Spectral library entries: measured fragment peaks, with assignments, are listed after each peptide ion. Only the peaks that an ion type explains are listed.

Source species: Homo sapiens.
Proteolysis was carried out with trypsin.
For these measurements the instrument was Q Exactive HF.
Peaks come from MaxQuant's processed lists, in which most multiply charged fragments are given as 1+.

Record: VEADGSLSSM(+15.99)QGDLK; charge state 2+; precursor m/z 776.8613
-----
147.112   0.191 y1
201.124   0.943 a2
229.119   1.000 b2
260.199   0.198 y2
300.154   0.137 b3
543.275   0.141 y5-17
643.338   0.107 y6-64
730.370   0.151 y7-64
794.371   0.155 y7
817.399   0.517 y8-64
881.404   0.806 y8
930.486   0.213 y9-64
994.476   0.266 y9
1138.539   0.152 y11
1253.565   0.156 y12
-----
ID confidence: confident, 99%

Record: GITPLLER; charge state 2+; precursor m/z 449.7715
-----
171.113   0.349 b2
175.119   0.190 y1
181.097   0.021 internal-TP-18
183.149   0.120 internal-PL-28
199.108   0.024 internal-TP
211.144   0.086 internal-PL
243.133   0.023 internal-LE
272.159   0.052 b3
304.160   0.043 y2
364.719   0.025 y6^2
400.219   0.032 y3-17
417.245   0.242 y3
530.329   0.297 y4
627.381   1.000 y5
710.418   0.040 y6-18
728.430   0.190 y6
-----
ID confidence: confident, 99%